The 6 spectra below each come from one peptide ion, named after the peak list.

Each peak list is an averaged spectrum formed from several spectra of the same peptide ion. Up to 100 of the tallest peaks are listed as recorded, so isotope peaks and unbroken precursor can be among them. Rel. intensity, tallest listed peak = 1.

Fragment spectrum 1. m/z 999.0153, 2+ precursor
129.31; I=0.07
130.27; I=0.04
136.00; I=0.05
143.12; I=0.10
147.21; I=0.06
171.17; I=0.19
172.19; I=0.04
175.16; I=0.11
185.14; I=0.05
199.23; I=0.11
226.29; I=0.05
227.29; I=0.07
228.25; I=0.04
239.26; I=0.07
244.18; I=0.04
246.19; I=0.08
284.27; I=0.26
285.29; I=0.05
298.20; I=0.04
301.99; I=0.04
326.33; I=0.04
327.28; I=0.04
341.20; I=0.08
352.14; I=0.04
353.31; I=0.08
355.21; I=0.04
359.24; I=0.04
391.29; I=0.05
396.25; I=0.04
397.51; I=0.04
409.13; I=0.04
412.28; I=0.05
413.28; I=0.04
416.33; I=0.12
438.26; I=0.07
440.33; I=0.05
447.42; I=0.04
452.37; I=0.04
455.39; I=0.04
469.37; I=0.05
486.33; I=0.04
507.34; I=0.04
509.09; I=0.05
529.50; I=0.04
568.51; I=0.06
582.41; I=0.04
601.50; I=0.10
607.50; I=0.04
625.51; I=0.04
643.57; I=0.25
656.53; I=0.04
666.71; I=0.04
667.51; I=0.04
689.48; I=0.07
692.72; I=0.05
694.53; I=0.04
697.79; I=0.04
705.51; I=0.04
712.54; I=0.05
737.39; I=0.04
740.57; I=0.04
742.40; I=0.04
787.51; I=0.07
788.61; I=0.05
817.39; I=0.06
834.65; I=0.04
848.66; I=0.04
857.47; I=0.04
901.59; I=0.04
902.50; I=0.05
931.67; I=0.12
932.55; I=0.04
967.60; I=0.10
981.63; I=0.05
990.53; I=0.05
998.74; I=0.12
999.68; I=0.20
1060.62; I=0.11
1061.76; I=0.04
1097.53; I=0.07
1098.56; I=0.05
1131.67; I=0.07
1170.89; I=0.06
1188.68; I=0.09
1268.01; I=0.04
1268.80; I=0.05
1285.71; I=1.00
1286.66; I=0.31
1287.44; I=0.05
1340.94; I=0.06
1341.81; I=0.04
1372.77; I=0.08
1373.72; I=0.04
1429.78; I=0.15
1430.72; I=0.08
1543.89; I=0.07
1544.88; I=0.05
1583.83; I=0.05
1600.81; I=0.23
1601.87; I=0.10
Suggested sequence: AVLIGNGSPGAENQC(cam)LGLAR
Match probability: 99%
Assigned peaks: {"143.12": "a2", "171.17": "b2", "175.16": "y1", "246.19": "y2", "284.27": "b3", "359.24": "y3", "416.33": "y4", "529.50": "y5", "568.51": "b6", "607.50": "b7-H2O", "625.51": "b7", "643.57": "y12++", "689.48": "y6", "694.53": "b8-H2O", "712.54": "b8", "857.47": "y17++", "931.67": "y8", "932.55": "y8 iso1", "1060.62": "y9", "1061.76": "y9 iso1", "1131.67": "y10", "1188.68": "y11", "1285.71": "y12", "1286.66": "y12 iso1", "1372.77": "y13", "1373.72": "y13 iso1", "1429.78": "y14", "1430.72": "y14 iso1", "1543.89": "y15", "1544.88": "y15 iso1", "1583.83": "y16-NH3", "1600.81": "y16", "1601.87": "y16 iso1"}

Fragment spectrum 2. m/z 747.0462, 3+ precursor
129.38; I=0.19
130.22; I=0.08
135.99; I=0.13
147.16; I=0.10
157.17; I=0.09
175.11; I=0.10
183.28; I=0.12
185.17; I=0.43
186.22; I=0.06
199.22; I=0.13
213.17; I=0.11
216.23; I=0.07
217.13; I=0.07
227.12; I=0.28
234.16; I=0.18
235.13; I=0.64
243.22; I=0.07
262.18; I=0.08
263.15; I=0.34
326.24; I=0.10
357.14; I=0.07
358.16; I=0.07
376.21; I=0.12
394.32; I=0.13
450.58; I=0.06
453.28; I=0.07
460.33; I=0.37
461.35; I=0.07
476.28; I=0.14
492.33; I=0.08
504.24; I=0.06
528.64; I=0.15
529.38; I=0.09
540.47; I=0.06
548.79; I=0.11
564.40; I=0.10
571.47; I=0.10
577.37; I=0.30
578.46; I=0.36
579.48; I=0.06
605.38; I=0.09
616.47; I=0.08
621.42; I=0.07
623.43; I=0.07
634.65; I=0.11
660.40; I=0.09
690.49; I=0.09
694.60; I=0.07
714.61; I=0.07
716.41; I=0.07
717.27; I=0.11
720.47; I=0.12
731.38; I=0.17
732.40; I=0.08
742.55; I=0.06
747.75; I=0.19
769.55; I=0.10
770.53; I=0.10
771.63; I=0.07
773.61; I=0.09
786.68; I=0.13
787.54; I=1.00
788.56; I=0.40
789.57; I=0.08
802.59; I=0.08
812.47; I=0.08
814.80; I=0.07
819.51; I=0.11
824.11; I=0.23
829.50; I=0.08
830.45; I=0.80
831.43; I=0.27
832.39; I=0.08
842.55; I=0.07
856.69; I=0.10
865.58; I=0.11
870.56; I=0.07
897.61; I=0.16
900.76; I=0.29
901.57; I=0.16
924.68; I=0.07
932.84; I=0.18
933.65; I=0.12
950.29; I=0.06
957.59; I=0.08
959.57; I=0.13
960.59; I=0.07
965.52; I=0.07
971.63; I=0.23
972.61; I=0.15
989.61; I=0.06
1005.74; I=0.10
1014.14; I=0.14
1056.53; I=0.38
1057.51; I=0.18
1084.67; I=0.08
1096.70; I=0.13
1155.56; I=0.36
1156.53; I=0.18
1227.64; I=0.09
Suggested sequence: AN(deam)HEYDVPEVIALPITGGNTK
Match probability: 99%
Assigned peaks: {"147.16": "y1", "227.12": "b4++", "394.32": "y8++", "453.28": "b4", "476.28": "y5", "577.37": "y6", "578.46": "b10++", "616.47": "b5", "690.49": "y7", "731.38": "b6", "732.40": "b6 iso1", "769.55": "y8-H2O", "770.53": "y8-NH3", "787.54": "y8", "788.56": "y8 iso1", "830.45": "b7", "831.43": "b7 iso1", "900.76": "y9", "901.57": "y9 iso1", "971.63": "y10", "972.61": "y10 iso1", "1056.53": "b9", "1057.51": "b9 iso1", "1155.56": "b10", "1156.53": "b10 iso1"}

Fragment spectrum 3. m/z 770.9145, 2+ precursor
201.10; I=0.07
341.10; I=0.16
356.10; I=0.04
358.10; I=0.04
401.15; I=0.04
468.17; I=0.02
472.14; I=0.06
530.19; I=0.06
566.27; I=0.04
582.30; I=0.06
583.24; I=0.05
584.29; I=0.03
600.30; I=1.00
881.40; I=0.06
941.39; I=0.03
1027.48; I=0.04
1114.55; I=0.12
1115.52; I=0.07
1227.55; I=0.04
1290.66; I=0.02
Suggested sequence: ALELSEQAVPQDLK
Match probability: 90%
Assigned peaks: {"358.10": "y3-NH3", "582.30": "y5-H2O", "600.30": "y5", "881.40": "y8-NH3", "941.39": "b9", "1027.48": "y9", "1114.55": "y10", "1115.52": "y10 iso1", "1227.55": "y11"}

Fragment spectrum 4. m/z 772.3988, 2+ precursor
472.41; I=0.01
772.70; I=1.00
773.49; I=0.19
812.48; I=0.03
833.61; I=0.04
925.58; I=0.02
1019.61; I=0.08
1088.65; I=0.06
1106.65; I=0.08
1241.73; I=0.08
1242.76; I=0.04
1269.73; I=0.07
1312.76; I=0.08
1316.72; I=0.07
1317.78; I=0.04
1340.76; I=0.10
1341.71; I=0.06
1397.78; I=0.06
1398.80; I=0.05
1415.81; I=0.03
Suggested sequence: ARPFFLTGESYAGK
Match probability: 99%
Assigned peaks: {"472.41": "b4", "812.48": "y8", "833.61": "b7", "925.58": "y9", "1019.61": "b9", "1088.65": "b10-H2O", "1106.65": "b10", "1269.73": "b11", "1316.72": "y12", "1317.78": "y12 iso1", "1340.76": "b12", "1341.71": "b12 iso1", "1397.78": "b13", "1398.80": "b13 iso1"}

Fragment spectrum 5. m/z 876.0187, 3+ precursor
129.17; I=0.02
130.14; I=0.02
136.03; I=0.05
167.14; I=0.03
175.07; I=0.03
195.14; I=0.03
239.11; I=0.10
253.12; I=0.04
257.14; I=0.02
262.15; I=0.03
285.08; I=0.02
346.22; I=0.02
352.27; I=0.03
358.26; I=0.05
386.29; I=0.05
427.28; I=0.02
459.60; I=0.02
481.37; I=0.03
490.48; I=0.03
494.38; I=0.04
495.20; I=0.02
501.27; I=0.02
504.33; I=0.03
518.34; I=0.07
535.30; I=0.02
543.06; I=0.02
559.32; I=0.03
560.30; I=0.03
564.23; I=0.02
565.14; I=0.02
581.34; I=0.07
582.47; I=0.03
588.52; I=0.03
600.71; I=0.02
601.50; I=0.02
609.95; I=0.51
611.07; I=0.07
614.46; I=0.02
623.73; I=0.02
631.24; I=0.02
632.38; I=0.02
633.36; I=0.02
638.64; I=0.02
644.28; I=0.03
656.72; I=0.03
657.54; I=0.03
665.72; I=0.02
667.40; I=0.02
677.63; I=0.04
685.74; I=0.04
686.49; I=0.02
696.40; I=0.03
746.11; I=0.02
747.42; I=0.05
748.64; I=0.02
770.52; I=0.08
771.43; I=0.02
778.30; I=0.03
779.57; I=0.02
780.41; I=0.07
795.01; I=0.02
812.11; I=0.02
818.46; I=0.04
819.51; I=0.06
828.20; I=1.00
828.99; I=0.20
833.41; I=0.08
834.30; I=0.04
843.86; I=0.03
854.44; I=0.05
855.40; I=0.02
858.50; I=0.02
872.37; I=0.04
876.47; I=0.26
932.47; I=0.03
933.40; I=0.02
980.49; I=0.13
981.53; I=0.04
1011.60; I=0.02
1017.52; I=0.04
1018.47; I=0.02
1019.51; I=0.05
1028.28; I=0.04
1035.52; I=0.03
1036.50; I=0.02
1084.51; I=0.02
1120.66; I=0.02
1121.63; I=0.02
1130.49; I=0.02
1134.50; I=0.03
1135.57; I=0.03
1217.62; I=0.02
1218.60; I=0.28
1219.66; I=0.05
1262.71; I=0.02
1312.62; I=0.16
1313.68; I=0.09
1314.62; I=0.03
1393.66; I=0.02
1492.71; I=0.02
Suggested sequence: DHVEGSC(cam)SYVTEDQSNANDC(cam)PNK
Match probability: 90%
Assigned peaks: {"129.17": "y1-H2O", "253.12": "b2", "352.27": "b3", "358.26": "y3", "481.37": "b4", "518.34": "y4", "696.40": "y12++", "747.42": "y6", "818.46": "y7", "854.44": "b8-H2O", "855.40": "b8-H2O iso1", "872.37": "b8", "932.47": "y8", "933.40": "y8 iso1", "1017.52": "b9-H2O", "1018.47": "b9-H2O iso1", "1019.51": "y9", "1035.52": "b9", "1036.50": "b9 iso1", "1134.50": "b10", "1135.57": "b10 iso1", "1492.71": "y13"}

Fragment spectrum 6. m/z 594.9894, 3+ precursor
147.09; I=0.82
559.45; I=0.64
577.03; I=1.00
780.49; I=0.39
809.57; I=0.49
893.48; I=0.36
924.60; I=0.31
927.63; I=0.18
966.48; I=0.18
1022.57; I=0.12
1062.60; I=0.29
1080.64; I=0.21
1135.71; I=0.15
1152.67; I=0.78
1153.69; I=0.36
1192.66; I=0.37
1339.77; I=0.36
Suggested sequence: ALFLWNNDHIEGLIK
Match probability: 90%
Assigned peaks: {"147.09": "y1", "559.45": "y5", "577.03": "y10++", "809.57": "y7", "924.60": "y8", "1135.71": "y10-NH3", "1152.67": "y10", "1153.69": "y10 iso1"}

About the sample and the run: Species sampled: Zea mays. The data were collected using HCD fragmentation. The fragment scans are low resolution (about ±0.5 m/z).